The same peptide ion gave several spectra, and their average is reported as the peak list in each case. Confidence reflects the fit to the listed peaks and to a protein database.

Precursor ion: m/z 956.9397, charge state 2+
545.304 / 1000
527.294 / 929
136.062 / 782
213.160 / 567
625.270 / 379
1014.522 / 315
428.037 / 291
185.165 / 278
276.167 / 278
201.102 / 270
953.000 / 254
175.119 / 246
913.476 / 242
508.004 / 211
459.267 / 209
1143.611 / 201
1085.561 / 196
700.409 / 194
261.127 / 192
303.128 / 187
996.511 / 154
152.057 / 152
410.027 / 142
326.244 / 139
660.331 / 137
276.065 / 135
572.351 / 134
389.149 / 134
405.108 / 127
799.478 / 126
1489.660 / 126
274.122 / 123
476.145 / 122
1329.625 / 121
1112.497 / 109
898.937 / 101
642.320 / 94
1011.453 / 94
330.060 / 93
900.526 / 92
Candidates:
1) VLLC[Carbamidomethyl]DEATSALDPAT[Phospho]TR	low
2) VLLC[Carbamidomethyl]DEATS[Phospho]ALDPATTR	very low
3) VLLC[Carbamidomethyl]DEATSALDPATT[Phospho]R	very low
These differ only in where the modification sits.
Protein: Methionine import ATP-binding protein MetN (metN, P30750) | Taxon: Escherichia coli
Fragment annotation, taking the likeliest candidate: 527.294 [y5-H3PO4], 213.160 [b2], 625.270 [y5], 1014.522 [y10-H3PO4], 185.165 [a2], 276.167 [y2], 175.119 [y1], 913.476 [y9-H3PO4], 1085.561 [y11-H3PO4], 326.244 [b3], 276.065 [C[Carbamidomethyl]D internal], 389.149 [LC[Carbamidomethyl]D internal], 405.108 [C[Carbamidomethyl]DE internal], 1489.660 [y14-H3PO4], 274.122 [LC[Carbamidomethyl] internal], 476.145 [C[Carbamidomethyl]DEA internal], 1329.625 [y13-H3PO4], 1112.497 [y10], 642.320 [y6-H3PO4], 1011.453 [y9]

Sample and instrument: The sample analysed here came from Escherichia coli. Spectra were acquired by HCD fragmentation.